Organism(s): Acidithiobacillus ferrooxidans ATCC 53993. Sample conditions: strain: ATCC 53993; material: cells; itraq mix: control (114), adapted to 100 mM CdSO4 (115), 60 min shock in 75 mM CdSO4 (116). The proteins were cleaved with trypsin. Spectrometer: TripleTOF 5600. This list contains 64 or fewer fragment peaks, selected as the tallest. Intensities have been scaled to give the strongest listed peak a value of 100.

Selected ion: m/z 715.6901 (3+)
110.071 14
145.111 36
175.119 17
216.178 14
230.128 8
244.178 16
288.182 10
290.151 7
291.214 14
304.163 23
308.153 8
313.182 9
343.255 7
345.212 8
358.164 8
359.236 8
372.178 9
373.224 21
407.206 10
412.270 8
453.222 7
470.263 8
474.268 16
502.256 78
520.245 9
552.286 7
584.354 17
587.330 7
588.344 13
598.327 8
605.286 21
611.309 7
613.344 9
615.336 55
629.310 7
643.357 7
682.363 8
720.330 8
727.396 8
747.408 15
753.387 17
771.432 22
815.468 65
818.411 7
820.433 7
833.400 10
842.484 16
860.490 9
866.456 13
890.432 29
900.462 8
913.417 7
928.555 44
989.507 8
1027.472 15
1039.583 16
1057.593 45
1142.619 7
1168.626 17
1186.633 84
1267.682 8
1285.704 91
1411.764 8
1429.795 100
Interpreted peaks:
* 175.12 = y1
* 304.16 = y2
* 605.29 = y5
* 720.33 = y6
* 833.40 = y7
* 890.43 = y8
* 1027.47 = y9
* 244.18 = b1
* 584.35 = b5
* 747.41 = b6
* 860.49 = b7
* 820.43 = b14++
* 412.27 = b3-H2O
* 842.48 = b7-H2O
* 110.07 = immonium H
Rank 1: [iTRAQ4plex]-VVSPGYLEEHGLDVSDER
Match probability: 0.99
Calculated mass: 2144.0508 Da | Error: -1.1 ppm | Share of listed intensity explained: 18% | Backbone bonds with an ion: 12 of 17 | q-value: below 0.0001 | Protein match: Copper-translocating P-type ATPase (DN052_10225, A0A2W1KEA5) | Location: 445-462